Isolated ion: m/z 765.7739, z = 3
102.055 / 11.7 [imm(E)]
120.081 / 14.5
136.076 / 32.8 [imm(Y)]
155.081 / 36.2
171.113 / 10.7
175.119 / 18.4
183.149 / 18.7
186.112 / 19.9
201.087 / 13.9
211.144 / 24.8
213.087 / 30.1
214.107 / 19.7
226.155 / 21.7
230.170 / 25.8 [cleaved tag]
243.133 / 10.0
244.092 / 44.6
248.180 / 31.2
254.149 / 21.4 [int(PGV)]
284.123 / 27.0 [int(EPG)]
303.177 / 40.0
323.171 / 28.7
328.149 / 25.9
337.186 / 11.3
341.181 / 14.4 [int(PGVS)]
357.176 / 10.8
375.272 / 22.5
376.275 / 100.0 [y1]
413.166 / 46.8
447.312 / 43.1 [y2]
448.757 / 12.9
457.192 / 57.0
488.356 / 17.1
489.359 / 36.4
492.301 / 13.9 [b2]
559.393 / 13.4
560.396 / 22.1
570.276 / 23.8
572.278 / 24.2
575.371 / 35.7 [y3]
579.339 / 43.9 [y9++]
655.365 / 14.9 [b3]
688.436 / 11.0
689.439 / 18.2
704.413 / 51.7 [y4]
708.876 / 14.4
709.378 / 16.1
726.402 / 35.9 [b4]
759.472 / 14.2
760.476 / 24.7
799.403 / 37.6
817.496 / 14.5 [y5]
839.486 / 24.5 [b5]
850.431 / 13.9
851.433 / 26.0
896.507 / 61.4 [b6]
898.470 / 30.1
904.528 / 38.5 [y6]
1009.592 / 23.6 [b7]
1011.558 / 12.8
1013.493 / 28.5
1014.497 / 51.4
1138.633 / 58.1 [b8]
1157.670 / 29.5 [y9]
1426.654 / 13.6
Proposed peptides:
* (tmt)-YVYALGLEPGVSIEQAK(tmt): 99%
Mods: a TMT 6/10/11-plex tag on the N-terminus and a TMT 6/10/11-plex tag on K17; Molecular formula: C101[13C]8H173N21[15N]2O30; Calculated monoisotopic mass: 2294.2928 Da; Mass error: +3.1 ppm; Matched intensity: 41%; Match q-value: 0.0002; Stretches of unproven order: Y1-V2, P9-V11

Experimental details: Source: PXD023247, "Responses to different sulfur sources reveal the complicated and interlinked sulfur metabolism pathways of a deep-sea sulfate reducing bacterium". The sample was taken from Oceanidesulfovibrio marinus. Conditions of this sample: run type: fraction series; strain: CS1; material: cells. Cleavage enzyme: trypsin. Instrument and fragmentation method: Q Exactive Plus, HCD.